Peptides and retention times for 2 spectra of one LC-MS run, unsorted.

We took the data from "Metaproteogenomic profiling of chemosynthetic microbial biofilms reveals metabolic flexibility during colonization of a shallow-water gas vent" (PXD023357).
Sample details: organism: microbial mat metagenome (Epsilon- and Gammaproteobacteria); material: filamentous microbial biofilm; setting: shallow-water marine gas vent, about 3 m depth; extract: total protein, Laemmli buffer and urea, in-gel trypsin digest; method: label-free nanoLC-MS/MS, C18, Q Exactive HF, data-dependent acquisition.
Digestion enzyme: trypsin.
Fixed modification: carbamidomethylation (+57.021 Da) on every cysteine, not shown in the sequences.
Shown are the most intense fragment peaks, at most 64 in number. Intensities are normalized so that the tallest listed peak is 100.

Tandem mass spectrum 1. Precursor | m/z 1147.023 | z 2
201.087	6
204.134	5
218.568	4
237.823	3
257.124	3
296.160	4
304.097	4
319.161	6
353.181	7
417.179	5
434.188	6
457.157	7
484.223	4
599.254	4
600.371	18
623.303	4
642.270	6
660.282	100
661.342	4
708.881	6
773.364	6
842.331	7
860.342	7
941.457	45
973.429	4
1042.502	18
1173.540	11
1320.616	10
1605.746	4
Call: EALGMDAGDIFMTPALPEDN[Deamidated]GK
Confidence in the match: 99%
Ion assignments: b2 (201.087); y2 (204.134); b3-H2O (296.160); int. GMD (304.097); y3 (319.161); b4-H2O (353.181); int. LGMD (417.179); y4 (434.188); int. PEDN[Deamidated] (457.157); b5-H2O (484.223); b6-H2O (599.254); int. PALPED (623.303); y6-H2O (642.270); y6 (660.282); y7 (773.364); b9-H2O (842.331); b9 (860.342); y9 (941.457); b10 (973.429); y10 (1042.502); y11 (1173.540); y12 (1320.616); y15 (1605.746)
tR = 139.2 min

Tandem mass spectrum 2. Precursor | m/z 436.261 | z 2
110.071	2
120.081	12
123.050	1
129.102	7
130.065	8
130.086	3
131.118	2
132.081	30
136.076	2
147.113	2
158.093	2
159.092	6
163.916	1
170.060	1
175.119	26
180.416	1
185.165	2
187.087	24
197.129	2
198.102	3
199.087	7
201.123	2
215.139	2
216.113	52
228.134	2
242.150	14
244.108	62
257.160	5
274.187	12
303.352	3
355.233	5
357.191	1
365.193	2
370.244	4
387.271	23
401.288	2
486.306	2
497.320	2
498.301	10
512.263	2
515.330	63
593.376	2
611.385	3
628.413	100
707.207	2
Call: GWLQIVR
Confidence in the match: 99%
Ion assignments: y1-NH3 (158.093); imm(W) (159.092); y1 (175.119); a2 (216.113); int. LQ (242.150); b2 (244.108); y2-NH3 (257.160); y2 (274.187); int. LQI (355.233); b3 (357.191); y3-NH3 (370.244); y3 (387.271); y4-H2O (497.320); y4-NH3 (498.301); y4 (515.330); y5-NH3 (611.385); y5 (628.413)
tR = 120.0 min